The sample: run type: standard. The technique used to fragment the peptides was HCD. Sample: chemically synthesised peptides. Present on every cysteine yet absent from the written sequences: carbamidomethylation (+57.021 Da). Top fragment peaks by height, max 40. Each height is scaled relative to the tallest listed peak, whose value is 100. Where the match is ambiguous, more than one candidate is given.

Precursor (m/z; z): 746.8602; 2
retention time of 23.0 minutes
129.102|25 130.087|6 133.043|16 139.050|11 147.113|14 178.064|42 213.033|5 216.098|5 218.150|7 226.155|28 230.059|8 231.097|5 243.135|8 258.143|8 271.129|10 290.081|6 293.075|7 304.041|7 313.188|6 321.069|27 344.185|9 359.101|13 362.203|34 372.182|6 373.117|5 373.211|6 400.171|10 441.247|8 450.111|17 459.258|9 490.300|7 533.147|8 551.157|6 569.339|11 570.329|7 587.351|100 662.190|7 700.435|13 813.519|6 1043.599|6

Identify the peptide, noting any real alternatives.
CCETELIPKSQK, high, 99%

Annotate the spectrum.
129.102 is y1-H2O; 130.087 is y1-NH3; 133.043 is a1; 147.113 is y1; 216.098 is internal SQ; 226.155 is internal PK; 231.097 is internal ET; 243.135 is internal EL; 258.143 is y2-NH3; 290.081 is internal CE; 293.075 is a2; 313.188 is internal PKS; 321.069 is b2; 362.203 is y3; 441.247 is internal PKSQ; 450.111 is b3; 490.300 is y4; 533.147 is b4-H2O; 551.157 is b4; 569.339 is y5-H2O; 570.329 is y5-NH3; 587.351 is y5; 662.190 is b5-H2O; 700.435 is y6; 813.519 is y7

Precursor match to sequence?
theoretical_mz=746.8604; error=-0.2 ppm.

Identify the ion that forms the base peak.
That peak, m/z 587.351, is y5: the last 5 residues (PKSQK), charge 1+.

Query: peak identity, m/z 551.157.
The ion b4 accounts for m/z 551.157: the first 4 residues (CCET), charge 1+.

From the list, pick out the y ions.
y1, y3, y4, y5, y6 and y7.